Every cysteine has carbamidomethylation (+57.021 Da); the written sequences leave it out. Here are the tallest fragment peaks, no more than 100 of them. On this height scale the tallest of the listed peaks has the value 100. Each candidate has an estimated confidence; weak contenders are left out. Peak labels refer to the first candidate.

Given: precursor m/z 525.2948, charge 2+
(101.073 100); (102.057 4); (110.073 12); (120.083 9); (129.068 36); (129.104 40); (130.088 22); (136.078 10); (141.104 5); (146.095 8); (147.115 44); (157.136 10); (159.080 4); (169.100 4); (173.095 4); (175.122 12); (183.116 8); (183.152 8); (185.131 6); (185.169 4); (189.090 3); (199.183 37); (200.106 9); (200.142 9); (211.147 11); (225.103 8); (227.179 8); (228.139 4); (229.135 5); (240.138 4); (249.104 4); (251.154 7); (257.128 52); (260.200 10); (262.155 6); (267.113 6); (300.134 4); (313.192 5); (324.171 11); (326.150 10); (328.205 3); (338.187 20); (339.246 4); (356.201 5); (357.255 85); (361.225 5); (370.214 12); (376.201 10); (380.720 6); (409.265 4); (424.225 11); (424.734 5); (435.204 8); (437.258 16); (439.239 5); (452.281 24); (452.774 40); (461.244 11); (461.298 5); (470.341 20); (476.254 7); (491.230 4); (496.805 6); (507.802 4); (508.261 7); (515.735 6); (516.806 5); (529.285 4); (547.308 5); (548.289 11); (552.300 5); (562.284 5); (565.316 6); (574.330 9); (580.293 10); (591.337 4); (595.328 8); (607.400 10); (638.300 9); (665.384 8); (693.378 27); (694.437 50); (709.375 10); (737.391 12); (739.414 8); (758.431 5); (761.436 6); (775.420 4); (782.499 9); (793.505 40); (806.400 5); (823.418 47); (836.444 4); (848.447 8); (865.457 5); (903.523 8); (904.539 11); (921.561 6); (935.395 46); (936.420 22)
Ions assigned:
101.073 → Q immonium
102.057 → E immonium
129.104 → y1-H2O
130.088 → y1-NH3
136.078 → Y immonium
147.115 → y1
157.136 → a2
185.131 → b2
313.192 → b3
424.225 → y7-H2O(2+)
461.244 → y4
476.254 → b4
574.330 → y5
737.391 → y6
865.457 → y7
Best hit: LAQYIGQEK, very likely
Modifications: none | Calculated monoisotopic mass: 1048.5553 Da | Precursor mass error: +18.8 ppm | Intensity explained: 22% | Protein: Holliday junction branch migration complex subunit RuvB (ruvB, A0A1D2KC19) | Taxon: Brochothrix thermosphacta | Precursor neutral mass: 1048.575 Da
Likely interfering peptide: GAQVSHLPLK [z=2] - b2 129.068, b3 257.128, y2 260.200, b4 356.201, y3 357.255, y4 470.341, b6 580.293, y5 607.400, b7 693.378, y6 694.437, y7 793.505, b9 903.523, y8 921.561

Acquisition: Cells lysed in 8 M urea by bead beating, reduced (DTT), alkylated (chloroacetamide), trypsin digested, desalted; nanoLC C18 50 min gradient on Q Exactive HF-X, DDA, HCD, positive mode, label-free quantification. Sample details: material: bacterial cells; medium: meat simulation medium; time: exponential growth phase. Enzymatic digestion was performed using trypsin. The mass spectrometer used was Q Exactive HF-X, with HCD as the fragmentation method.